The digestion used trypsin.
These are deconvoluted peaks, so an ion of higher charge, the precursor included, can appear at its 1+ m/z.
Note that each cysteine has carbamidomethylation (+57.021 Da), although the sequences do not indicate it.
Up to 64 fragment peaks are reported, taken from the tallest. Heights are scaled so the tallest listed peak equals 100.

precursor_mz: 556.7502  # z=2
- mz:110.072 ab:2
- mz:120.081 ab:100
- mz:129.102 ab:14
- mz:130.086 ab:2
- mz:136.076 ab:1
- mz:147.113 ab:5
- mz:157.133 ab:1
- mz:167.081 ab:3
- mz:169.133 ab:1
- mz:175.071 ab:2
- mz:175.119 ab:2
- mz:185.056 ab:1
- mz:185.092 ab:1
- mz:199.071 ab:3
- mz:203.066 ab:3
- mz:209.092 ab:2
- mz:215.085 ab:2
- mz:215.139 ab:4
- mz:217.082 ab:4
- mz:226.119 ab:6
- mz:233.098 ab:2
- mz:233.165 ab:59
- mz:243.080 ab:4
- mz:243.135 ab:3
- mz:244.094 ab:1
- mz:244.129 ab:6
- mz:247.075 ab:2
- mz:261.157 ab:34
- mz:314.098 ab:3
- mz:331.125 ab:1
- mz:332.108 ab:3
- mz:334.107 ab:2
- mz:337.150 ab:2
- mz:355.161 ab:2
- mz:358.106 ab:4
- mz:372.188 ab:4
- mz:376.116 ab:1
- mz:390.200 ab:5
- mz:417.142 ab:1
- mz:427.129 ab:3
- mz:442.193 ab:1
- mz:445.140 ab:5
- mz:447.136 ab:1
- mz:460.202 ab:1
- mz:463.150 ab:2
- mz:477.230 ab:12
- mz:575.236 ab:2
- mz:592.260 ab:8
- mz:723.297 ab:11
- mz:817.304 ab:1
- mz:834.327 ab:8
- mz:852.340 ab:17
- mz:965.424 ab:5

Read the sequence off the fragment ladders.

Precursor record: m/z 556.7502 | charge 2+ | neutral mass 1111.486 Da.

y series from the C-terminal end, starting value H2O + H+ (19.018):
y1 147.113: +128.095 = K
y? 477.230: +330.117 = a gap, not read here
y? 592.260: +115.030 = D
y? 965.424: +373.164 = a gap, not read here
Gap between the last y ion and the whole peptide (MH+): 147.07 = F

b ions read from the N-terminal end; the starting point is a proton (1.007):
b2 261.157: +260.150 = a gap, perhaps F + L/I
b3 390.200: +129.043 = E
b? 723.297: +333.097 = a gap, perhaps M(+15.99) + W
b? 852.340: +129.043 = E
Last b ion to whole peptide (MH+, less water): 242.14 = a gap, perhaps E + L/I, or K + N

Given the precursor mass, the b ion at 261.157 and the y ion at 965.424 break bonds that are 113.08 apart: L/I
Given the precursor mass, the b ion at 390.200 and the y ion at 592.260 break bonds that are 131.04 apart: M
Given the precursor mass, the b ion at 723.297 and the y ion at 477.230 break bonds that are 87.03 apart: S
Given the precursor mass, the b ion at 852.340 and the y ion at 147.113 break bonds that are 114.05 apart: N

This spectrum was matched to FLEMDSENK, which has a computed mass of 1111.486 Da. The masses do not tell L from I, so that choice is not read from the ladders.

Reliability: 99%
Fragment ions: y1 (147.11); y4 (477.23); y5 (592.26); y8 (965.42); b2 (261.16); b3 (390.20); b6 (723.30); b7 (852.34); y1-H2O (129.10); y1-NH3 (130.09); y2-NH3 (244.13); y4-NH3 (460.20); y5-NH3 (575.24); b3-H2O (372.19); b7-H2O (834.33); a2 (233.17); int. DS-CO (175.07); int. DS-H2O (185.06); int. SE-H2O (199.07); int. DS (203.07); int. LE-CO (215.14); int. SE (217.08); int. LE (243.14); int. EN (244.09); int. MD (247.08); int. DSE-H2O (314.10); int. SEN (331.13); int. DSE (332.11); int. MDS (334.11); int. EMD-H2O (358.11); int. EMD (376.12); int. EMDS (463.15); immonium F (120.08)